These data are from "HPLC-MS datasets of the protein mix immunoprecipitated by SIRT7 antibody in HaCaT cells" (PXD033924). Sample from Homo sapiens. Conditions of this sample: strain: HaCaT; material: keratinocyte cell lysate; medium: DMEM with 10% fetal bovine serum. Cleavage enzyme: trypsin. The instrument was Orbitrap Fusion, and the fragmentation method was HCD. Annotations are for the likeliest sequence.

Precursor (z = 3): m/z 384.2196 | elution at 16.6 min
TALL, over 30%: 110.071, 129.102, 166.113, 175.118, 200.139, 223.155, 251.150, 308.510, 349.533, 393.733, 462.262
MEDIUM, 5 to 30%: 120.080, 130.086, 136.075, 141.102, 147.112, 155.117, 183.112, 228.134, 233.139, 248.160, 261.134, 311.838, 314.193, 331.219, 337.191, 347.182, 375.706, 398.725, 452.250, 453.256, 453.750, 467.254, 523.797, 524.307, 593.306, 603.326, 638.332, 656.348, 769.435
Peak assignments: y1 +R at 175.12 | y2 +R at 331.22 | y2(2+) at 166.11 | y5(2+) +NLD at 337.19 | y6(2+) +L at 393.73 | y7(2+) +H at 462.26 | y7(3+) at 308.51 | b2 +NI at 228.13 | y2-17 at 314.19 | y5-17 at 656.35 | y6-17 at 769.44 | y7-18(2+) at 453.26 | y7-17(2+) at 453.75 | b3-18 at 347.18 | a2 at 200.14 | int IH-28 at 223.16 | int IH at 251.15 | imm(H) at 110.07
Proposed sequence: NIHLNLDRR - 0.99
Formula: C48H83N19O14
Monoisotopic mass: 1149.6367 Da
Share of listed intensity explained: 66%
Bonds covered: 5 of 8
Precursor neutral mass: 1149.637 Da